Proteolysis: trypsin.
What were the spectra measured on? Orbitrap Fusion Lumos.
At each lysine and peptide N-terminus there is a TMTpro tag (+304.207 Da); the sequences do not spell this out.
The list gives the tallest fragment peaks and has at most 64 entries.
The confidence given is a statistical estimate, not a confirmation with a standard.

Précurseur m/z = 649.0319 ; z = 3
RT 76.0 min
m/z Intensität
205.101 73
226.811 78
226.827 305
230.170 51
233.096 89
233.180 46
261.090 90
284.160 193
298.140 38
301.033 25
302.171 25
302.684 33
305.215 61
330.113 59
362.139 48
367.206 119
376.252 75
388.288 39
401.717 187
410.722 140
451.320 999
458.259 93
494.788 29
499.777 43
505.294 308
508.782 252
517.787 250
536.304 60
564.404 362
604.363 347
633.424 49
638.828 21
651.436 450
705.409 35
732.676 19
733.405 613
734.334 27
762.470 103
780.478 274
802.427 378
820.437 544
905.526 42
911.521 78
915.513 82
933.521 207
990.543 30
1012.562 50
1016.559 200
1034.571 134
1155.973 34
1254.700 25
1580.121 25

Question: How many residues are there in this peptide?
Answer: 12 residues.

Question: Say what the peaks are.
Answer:
- internal TM-28, 205.101
- internal TM, 233.096
- internal ME, 261.090
- internal SLT-18, 284.160
- internal SLT, 302.171
- whole tag, 305.215
- internal TME, 362.139
- b1, 376.252
- y1, 451.320
- b2, 505.294
- y2, 564.404
- b3, 604.363
- y3-18, 633.424
- y3, 651.436
- a4, 705.409
- b4, 733.405
- y4-18, 762.470
- y4, 780.478
- b5-18, 802.427
- b5, 820.437
- a6, 905.526
- y5, 911.521
- b6-18, 915.513
- b6, 933.521
- y6, 1012.562
- b7-18, 1016.559
- b7, 1034.571

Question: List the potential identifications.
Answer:
1. AEVESLTMESLK: confident

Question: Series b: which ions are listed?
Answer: b1, b2, b3, b4, b5, b6 and b7.

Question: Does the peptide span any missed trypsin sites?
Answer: The peptide contains none.